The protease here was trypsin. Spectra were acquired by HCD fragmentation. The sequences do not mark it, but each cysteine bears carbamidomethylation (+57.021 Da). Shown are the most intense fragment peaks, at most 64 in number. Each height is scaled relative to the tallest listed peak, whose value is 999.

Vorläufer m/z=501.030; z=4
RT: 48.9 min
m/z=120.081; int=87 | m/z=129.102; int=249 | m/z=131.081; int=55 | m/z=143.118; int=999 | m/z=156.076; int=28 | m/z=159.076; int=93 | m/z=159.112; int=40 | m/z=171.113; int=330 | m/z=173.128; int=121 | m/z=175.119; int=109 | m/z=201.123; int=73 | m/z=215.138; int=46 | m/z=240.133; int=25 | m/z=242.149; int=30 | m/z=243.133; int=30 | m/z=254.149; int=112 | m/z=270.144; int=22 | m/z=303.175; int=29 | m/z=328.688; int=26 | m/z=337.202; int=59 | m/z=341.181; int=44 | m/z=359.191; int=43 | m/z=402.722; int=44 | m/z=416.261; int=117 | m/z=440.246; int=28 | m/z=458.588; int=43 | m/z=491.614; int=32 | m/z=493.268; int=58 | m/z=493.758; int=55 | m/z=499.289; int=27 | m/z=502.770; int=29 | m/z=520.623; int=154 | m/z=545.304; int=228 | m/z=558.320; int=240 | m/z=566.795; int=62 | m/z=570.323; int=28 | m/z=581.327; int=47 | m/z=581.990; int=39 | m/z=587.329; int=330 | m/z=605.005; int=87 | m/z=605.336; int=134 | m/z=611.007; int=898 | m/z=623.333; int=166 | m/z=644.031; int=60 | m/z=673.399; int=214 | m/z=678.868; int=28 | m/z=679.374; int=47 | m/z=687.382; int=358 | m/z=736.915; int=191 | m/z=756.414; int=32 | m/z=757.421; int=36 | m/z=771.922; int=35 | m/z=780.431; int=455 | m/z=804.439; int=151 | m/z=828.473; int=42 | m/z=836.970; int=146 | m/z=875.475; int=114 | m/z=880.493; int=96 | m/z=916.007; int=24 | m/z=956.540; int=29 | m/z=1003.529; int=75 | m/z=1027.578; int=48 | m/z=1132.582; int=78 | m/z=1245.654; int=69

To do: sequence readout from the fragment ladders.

The precursor has m/z 501.030 and charge 4+, which gives a neutral mass of 2000.091 Da.

y series, read from the C-terminus, starting from water plus a proton (19.018):
y1 175.119: +156.101 = R
y2 303.175: +128.056 = Q
y3 416.261: +113.086 = L/I
y4 545.304: +129.043 = E
y5 673.399: +128.095 = K
y6 804.439: +131.040 = M
y7 875.475: +71.036 = A
y8 1003.529: +128.054 = Q
y9 1132.582: +129.053 = E
y10 1245.654: +113.072 = L/I
From: last y ion; to: whole peptide (MH+); difference: 755.44 = a gap, not read here

b series, N-terminal residue first, counted from a proton (1.007):
b2 171.113: +170.106 = a mass that would fit A + V, or G + L/I
b3 242.149: +71.036 = A

Between the cleavages of b 242.149 and y 1245.654, by the precursor mass: 514.30 = a gap, not read here

So far the sequence reads [170.106 Da]A[514.30 Da]LEQAMKELQR, with masses in place of the unread parts. L = Leu or Ile.

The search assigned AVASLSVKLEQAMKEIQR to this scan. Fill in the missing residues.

The gap of 170.106 is AV, calculated 170.106.
The gap of 514.30 is SLSVK, calculated 514.311.
Whole peptide: calculated 2000.109 Da, measured 2000.091.

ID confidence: highly likely, 90%
Assigned peaks:
131.081 internal AS-CO
143.118 a_2
159.076 internal AS
171.113 b_2
173.128 internal SL-CO
175.119 y_1
201.123 internal SL
215.138 internal LE-CO
242.149 b_3
243.133 internal LE
303.175 y_2
328.688 y_5-NH3++
337.202 y_5++
359.191 internal ASLS
402.722 y_6++
416.261 y_3
458.588 y_11+++
491.614 y_12+++
493.268 y_8-H2O++
493.758 y_8-NH3++
499.289 internal KLEQ
520.623 y_13+++
545.304 y_4
558.320 y_14+++
566.795 y_9++
587.329 y_15+++
611.007 y_16+++
623.333 y_10++
644.031 y_17+++
673.399 y_5
678.868 y_11-NH3++
687.382 y_11++
736.915 y_12++
771.922 y_13-NH3++
780.431 y_13++
804.439 y_6
836.970 y_14++
875.475 y_7
880.493 y_15++
916.007 y_16++
956.540 y_17-H2O++
1003.529 y_8
1132.582 y_9
1245.654 y_10